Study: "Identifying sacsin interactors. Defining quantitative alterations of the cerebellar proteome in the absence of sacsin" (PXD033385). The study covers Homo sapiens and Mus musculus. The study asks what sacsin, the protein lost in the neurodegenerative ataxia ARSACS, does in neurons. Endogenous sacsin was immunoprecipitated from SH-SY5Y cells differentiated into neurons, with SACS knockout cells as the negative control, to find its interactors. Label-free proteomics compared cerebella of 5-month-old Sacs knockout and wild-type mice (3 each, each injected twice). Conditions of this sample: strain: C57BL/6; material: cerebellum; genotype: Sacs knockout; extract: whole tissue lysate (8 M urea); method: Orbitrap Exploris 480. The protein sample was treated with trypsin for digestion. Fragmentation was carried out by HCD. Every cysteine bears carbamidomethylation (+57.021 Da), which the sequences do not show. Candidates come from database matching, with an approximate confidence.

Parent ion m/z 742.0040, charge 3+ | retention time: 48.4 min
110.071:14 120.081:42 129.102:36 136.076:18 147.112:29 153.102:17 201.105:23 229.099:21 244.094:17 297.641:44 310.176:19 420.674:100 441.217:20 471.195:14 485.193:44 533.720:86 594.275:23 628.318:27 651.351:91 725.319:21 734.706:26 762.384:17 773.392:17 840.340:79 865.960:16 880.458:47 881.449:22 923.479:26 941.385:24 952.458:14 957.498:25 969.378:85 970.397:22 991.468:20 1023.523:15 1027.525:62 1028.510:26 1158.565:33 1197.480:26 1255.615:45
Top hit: RGHNEMDEPMFTQPLMYK, high
PTMs: none; Molecular formula: C96H146N26O29S3; Theoretical neutral mass: 2222.9911 Da; Mass error: -0.4 ppm; Matched intensity: 81%; Cleavages seen: 11 of 17; Measured neutral mass: 2222.990 Da; Stretches of unproven order: R1-E5, T12-Q13, P14-L15
Peaks accounted for:
  110.071 immonium H
  120.081 immonium F
  129.102 y1-H2O
  136.076 immonium Y
  147.112 y1
  201.105 internal-PM-CO
  229.099 internal-PM
  244.094 internal-NE
  297.641 b5++
  310.176 y2
  420.674 b7++
  441.217 y3
  485.193 b8++
  533.720 b9++
  594.275 b5
  628.318 y10++
  651.351 y5
  725.319 b6
  762.384 y6-NH3
  840.340 b7
  880.458 y7
  941.385 a8
  969.378 b8
  1027.525 y8
  1158.565 y9
  1197.480 b10
  1255.615 y10